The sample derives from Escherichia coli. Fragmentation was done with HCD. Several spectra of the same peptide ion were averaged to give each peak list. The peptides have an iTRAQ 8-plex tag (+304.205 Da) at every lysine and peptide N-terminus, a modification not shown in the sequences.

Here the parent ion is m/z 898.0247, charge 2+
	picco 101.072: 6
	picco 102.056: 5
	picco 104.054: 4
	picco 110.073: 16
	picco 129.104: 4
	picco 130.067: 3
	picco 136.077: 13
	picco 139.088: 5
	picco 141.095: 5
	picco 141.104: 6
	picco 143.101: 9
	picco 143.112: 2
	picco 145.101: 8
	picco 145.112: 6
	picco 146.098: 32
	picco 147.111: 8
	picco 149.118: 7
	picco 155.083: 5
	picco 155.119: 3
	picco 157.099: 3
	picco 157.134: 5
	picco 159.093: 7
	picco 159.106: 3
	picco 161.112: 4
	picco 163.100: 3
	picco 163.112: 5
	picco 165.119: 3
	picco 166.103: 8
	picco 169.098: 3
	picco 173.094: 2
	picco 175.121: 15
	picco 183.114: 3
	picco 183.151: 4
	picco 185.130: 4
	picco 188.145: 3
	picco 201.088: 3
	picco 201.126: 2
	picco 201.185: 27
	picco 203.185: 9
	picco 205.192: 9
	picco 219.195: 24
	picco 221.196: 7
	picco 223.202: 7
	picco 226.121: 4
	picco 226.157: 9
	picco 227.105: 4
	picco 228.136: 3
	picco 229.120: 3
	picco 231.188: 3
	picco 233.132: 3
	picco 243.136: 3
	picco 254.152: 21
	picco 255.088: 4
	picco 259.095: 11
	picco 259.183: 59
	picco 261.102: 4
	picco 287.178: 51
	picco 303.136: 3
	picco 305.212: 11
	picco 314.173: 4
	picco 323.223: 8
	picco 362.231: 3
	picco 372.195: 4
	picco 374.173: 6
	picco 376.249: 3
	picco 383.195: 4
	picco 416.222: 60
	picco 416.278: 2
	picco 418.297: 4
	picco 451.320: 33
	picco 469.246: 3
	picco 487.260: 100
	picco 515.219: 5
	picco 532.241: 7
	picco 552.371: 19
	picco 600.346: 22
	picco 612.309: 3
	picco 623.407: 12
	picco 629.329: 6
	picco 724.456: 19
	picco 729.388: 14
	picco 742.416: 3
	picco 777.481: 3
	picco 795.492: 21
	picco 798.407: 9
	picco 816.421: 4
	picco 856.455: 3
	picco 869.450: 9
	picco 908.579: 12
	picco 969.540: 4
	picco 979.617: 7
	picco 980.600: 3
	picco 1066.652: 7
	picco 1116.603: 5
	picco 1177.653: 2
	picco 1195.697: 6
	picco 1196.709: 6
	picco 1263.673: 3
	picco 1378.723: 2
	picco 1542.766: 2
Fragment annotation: y1 451.320, y5 795.492, y2 552.371, y4 724.456, y6 908.579, y3 623.407, cleaved tag 305.212, y8 1066.652, y7 979.617, y9 13C 1196.709, y9 1195.697, imm(E) 102.056, internal-ALE 314.173, y5-H2O 777.481
Putative peptide: E(pyro)ALESALATATK
Estimated confidence: near certain
Formula: C65[13C]14H135N19[15N]2O25
Explained intensity: 17%
Protein match: Transcription termination/antitermination protein NusA (nusA, P0AFF6)
Protein positions: 25-36
Organism: Escherichia coli
Order not shown by the fragments: E1-L3